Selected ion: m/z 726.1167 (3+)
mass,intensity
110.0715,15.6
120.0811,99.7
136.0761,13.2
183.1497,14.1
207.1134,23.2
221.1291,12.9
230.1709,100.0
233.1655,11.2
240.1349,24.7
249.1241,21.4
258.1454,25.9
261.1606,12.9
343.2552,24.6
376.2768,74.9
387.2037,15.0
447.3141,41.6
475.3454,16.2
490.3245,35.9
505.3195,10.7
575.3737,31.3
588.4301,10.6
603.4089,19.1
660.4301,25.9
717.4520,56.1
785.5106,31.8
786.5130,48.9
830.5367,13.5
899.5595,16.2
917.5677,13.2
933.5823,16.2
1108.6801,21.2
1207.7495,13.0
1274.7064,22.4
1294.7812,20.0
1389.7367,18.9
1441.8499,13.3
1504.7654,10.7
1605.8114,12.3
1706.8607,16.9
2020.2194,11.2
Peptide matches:
1) [TMT6plex]-SLK[TMT6plex]TYGVSFFLVK[TMT6plex]	98%
Mods: a TMT 6/10/11-plex tag on the N-terminus, a TMT 6/10/11-plex tag on K3 and a TMT 6/10/11-plex tag on K13
Precursor mass error: +0.3 ppm
Intensity explained: 37%
Cleavages seen: 7 of 12
Protein match: Talin-1 (TLN1, Q9Y490)
Position in protein: 304-316
Species: Homo sapiens
Neutral mass: 2175.328 Da
Ions assigned: 230.1709 -> cleaved tag, 120.0811 -> imm(F), 376.2768 -> y1, 1108.6801 -> b6, 1294.7812 -> b8, 475.3454 -> y2, 1441.8499 -> b9, 136.0761 -> imm(Y), 1207.7495 -> b7, 588.4301 -> y3

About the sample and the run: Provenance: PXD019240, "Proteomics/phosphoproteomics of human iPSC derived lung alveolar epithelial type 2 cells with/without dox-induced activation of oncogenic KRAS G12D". Sample species: Homo sapiens. Recorded for this sample: strain: iPSC line with NKX2-1 GFP and SFTPC tdTomato reporters; material: iPSC-derived alveolar epithelial type 2 cells; genotype: doxycycline-inducible KRAS G12D in AAVS1; extract: whole proteome; tmt mix: doxycycline vs vehicle. Protease used: trypsin. The experiment used Q Exactive HF-X as its mass spectrometer. Peaks come from MaxQuant's processed lists, in which most multiply charged fragments are given as 1+.